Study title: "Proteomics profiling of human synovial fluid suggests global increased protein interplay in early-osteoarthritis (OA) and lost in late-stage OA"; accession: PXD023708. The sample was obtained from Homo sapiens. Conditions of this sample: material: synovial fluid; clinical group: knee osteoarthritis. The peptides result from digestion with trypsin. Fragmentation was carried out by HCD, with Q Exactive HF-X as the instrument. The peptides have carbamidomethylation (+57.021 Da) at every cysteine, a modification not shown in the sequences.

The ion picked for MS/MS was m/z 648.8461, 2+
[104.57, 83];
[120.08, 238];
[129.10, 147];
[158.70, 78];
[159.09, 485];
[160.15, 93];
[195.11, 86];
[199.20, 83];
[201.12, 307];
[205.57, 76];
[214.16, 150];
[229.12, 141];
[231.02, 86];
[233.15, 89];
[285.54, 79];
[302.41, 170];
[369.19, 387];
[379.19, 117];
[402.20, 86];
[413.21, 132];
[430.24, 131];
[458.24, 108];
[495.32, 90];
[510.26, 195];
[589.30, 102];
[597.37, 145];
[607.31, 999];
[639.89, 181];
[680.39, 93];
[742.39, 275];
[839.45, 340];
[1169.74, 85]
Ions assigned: y2 +LT (233.15); y7 (742.39); y8 +P (839.45); b2 +VT (201.12); b4 +WA (458.24); b3-H2O (369.19); a4 (430.24); internal PPSID (510.26); internal PPPSID (607.31); immonium W (159.09)
Match: VTWAPPPSIDLT, high, 85%
Modified residues: none
Formula: C61H93N13O18
Calculated monoisotopic mass: 1295.6762 Da
Error: +1.2 ppm
Backbone bonds with an ion: 4 of 11
From protein: Fibronectin (FN1, P02751)
Organism: Homo sapiens
Precursor neutral mass: 1295.678 Da
Termini: one end was not made by the enzyme
Residues the ladder does not order: V1-T2, W3-A4, P6-D10, L11-T12